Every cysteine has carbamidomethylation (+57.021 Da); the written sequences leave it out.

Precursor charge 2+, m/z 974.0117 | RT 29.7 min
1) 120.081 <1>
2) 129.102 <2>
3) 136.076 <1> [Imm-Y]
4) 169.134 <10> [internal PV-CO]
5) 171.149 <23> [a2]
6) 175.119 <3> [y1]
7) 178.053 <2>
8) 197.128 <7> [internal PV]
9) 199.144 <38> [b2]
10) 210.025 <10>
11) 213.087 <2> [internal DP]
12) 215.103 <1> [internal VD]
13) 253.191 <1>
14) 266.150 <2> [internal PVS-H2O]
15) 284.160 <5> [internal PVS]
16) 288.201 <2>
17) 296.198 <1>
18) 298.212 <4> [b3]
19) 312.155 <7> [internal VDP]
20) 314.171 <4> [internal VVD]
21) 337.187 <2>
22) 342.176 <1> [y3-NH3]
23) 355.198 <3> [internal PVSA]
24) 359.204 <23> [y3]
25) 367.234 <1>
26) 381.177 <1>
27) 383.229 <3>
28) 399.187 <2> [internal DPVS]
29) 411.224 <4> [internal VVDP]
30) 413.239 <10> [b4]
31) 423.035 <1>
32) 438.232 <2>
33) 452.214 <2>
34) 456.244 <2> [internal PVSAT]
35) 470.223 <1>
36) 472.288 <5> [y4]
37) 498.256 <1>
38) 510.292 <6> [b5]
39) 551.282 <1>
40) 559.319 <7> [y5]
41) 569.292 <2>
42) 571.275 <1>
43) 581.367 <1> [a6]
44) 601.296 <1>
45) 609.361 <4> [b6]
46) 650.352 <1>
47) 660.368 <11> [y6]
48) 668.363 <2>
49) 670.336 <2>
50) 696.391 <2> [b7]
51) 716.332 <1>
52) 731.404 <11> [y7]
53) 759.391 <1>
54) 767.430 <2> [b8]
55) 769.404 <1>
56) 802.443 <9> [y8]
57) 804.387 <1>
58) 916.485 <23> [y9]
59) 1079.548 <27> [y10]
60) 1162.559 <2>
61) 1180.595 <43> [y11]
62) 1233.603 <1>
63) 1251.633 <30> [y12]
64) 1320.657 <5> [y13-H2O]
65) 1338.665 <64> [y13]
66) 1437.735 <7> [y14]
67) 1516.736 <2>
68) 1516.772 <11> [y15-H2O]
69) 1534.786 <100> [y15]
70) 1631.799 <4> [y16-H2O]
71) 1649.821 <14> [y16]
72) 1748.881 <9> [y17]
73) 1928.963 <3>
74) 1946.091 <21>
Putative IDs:
#1 VVVDPVSATYNAATSLPSR (0.99)
Molecular formula: C85H139N23O29
Theoretical neutral mass: 1946.0109 Da
Precursor mass error: -1.1 ppm
Matched intensity: 88%
Cleavages seen: 16 of 18
Taxon: Acanthamoeba castellanii
Observed mass: 1946.009 Da
Order not fixed by the main ion series: P17-S18

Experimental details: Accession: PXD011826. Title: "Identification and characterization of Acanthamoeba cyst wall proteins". Source organism: Acanthamoeba castellanii str. Neff. Experimental condition: strain: Neff; material: purified mature cyst walls. Digestion of the proteins employed trypsin.